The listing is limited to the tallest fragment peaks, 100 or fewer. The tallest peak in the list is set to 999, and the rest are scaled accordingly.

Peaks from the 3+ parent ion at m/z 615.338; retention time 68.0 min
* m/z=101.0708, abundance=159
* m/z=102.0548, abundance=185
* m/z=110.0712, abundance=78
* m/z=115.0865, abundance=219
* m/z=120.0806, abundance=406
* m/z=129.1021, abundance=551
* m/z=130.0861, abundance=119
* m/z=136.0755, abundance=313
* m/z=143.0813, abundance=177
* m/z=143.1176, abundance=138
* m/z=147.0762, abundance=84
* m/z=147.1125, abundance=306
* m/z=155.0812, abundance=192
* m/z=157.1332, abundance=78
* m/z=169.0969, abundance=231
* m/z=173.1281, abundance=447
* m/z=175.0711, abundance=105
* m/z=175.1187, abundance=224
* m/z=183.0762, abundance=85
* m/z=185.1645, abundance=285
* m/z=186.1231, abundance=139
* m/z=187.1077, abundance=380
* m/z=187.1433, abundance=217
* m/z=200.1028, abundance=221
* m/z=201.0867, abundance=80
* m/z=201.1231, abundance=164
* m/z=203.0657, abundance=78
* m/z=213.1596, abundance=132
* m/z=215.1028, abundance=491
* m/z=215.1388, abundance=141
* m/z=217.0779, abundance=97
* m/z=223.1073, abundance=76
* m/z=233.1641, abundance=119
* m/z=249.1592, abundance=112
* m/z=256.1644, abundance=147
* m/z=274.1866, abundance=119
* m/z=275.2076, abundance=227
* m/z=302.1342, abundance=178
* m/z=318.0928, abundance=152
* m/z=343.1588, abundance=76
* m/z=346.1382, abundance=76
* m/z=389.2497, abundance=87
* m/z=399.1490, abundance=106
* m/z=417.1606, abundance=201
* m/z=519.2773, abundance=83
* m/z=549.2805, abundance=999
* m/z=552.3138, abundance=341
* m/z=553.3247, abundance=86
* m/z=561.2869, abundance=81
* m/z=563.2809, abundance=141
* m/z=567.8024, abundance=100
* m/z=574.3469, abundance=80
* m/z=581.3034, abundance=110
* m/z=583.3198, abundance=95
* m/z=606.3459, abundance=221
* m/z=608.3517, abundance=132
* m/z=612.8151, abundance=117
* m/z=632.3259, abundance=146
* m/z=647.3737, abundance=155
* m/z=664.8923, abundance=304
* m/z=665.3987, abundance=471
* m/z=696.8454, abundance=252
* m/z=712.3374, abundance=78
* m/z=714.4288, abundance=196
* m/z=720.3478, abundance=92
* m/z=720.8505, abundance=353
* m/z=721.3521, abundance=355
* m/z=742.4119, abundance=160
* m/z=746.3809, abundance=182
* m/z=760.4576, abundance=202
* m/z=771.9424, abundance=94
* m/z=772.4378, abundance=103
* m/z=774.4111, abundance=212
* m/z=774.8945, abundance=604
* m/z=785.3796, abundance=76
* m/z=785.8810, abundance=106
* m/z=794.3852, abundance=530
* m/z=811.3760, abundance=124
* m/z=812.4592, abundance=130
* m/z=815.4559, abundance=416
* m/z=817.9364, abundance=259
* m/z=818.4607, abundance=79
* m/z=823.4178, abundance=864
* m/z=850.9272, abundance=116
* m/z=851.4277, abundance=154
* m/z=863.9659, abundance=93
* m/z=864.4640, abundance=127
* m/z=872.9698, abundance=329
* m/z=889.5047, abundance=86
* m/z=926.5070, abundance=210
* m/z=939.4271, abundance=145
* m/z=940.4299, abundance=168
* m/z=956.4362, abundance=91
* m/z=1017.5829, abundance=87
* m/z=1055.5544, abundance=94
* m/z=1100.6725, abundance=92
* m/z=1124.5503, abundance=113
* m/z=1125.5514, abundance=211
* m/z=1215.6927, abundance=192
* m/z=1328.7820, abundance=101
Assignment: VDSDVIDNLIIKEDKK, 0.99
Molecular formula: C80H138N20O29
Theoretical neutral mass: 1842.9939 Da
Matched intensity: 28%
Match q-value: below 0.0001
Measured neutral mass: 1842.992 Da
Order taken from the database: N8-I10, E13-D14
Peak labels: 102.0548 imm. E; 129.1021 y(1)-H2O; 130.0861 y(1)-NH3; 147.1125 y(1); 187.1077 a(2); 215.1028 b(2); 275.2076 y(2); 302.1342 b(3); 318.0928 int DSD; 343.1588 int IDN; 399.1490 b(4)-H2O; 417.1606 b(4); 519.2773 y(4); 608.3517 y(10)++; 647.3737 y(5); 664.8923 y(11)++; 714.4288 y(12)++; 760.4576 y(6); 771.9424 y(13)++; 772.4378 y(13)++ 13C; 815.4559 y(14)++; 863.9659 y(15)-H2O++; 864.4640 y(15)-NH3++; 872.9698 y(15)++; 1100.6725 y(9); 1215.6927 y(10); 1328.7820 y(11)
Likely also present: SSENFIYLTR, 2+, precursor 615.31. Ions: 175.0711 b(2); 175.1187 y(1); 389.2497 y(3); 552.3138 y(4); 665.3987 y(5); 926.5070 y(7); 1055.5544 y(8)

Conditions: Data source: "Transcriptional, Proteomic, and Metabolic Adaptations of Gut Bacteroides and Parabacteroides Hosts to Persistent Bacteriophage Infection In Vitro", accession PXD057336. Peptides were generated by digestion with trypsin. Fragmentation by HCD; spectra measured on Orbitrap Exploris 480.